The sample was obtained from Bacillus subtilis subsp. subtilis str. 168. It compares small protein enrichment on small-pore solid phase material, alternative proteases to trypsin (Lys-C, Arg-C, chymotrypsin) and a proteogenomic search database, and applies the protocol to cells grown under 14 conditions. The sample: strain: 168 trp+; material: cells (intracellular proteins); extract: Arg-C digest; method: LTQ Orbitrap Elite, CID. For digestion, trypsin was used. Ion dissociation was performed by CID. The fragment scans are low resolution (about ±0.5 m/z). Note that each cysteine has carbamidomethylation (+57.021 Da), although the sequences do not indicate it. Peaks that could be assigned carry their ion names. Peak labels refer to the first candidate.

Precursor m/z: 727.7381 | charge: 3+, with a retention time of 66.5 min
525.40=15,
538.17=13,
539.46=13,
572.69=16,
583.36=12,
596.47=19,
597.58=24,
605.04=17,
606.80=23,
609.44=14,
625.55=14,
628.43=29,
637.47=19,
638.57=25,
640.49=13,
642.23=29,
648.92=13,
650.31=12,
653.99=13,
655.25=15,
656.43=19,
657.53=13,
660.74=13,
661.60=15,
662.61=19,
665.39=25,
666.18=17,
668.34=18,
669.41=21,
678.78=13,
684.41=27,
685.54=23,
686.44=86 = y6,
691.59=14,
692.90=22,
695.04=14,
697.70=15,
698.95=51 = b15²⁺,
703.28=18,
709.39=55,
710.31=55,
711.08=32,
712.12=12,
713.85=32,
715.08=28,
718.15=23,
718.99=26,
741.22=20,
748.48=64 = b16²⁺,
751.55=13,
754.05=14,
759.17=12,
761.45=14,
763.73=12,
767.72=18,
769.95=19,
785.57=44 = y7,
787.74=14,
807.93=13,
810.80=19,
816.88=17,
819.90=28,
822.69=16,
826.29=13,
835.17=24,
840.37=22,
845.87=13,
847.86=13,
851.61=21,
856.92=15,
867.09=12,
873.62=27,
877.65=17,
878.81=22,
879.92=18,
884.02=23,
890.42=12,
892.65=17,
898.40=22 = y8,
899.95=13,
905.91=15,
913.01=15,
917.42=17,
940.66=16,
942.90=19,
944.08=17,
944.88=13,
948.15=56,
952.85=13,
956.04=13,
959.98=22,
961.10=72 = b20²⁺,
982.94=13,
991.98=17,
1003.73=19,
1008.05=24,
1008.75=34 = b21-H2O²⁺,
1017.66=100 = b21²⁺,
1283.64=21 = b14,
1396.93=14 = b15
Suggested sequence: SGAVDIVVVDSVAALVPKAEIE - 0.90
Molecular formula: C97H165N23O33 | Calculated monoisotopic mass: 2180.1940 Da | Precursor mass error: -0.7 ppm | Cleavages seen: 5 of 21 | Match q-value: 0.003 | Observed mass: 2180.192 Da | Order not fixed by the main ion series: S1-A14, P17-E20